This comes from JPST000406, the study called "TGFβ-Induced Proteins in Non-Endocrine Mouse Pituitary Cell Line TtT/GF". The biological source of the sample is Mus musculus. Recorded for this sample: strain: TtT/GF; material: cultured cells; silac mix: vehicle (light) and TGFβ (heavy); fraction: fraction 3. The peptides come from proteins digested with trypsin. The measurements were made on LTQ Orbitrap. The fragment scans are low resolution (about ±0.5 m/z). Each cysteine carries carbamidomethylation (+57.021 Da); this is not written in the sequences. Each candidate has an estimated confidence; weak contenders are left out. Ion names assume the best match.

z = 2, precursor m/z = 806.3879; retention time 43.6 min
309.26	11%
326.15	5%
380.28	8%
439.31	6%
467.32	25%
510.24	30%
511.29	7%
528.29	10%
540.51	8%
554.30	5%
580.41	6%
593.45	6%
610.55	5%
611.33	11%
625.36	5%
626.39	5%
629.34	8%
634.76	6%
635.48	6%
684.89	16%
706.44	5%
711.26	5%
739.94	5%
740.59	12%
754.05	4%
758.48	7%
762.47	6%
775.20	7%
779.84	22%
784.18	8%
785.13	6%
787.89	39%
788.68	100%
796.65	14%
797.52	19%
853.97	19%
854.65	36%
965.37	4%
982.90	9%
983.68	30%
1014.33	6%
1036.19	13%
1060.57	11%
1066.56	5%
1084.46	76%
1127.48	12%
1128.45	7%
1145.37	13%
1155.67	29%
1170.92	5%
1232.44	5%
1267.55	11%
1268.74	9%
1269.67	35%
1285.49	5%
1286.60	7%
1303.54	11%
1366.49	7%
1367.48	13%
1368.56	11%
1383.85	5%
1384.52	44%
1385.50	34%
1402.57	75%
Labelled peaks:
309.26	y3
326.15	b3-NH3
380.28	y4
439.31	b4-H2O
467.32	y5
510.24	b5-H2O
528.29	b5
580.41	y6
611.33	b6-H2O
629.34	b6
635.48	y12++
684.89	y13++
740.59	y7
758.48	b7
797.52	p-H2O++
854.65	y8
965.37	y9-H2O
983.68	y9
1014.33	b9-H2O
1066.56	y10-H2O
1084.46	y10
1127.48	b10-H2O
1145.37	b10
1155.67	y11
1232.44	b11
1269.67	y12
1285.49	b12-H2O
1286.60	b12-NH3
1303.54	b12
1384.52	b13-H2O
1385.50	b13-H2O iso1
1402.57	b13
Potential peptides:
1) ENVNATENCISAVGK(+6.02), very high
PTMs: a heavy SILAC label on K15; Calculated monoisotopic mass: 1610.7666 Da; Mass error: -3.3 ppm; Explained intensity: 61%; Cleavages seen: 12 of 14; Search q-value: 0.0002; Precursor neutral mass: 1610.761 Da; Order not fixed by the main ion series: E1-N2, G14-K15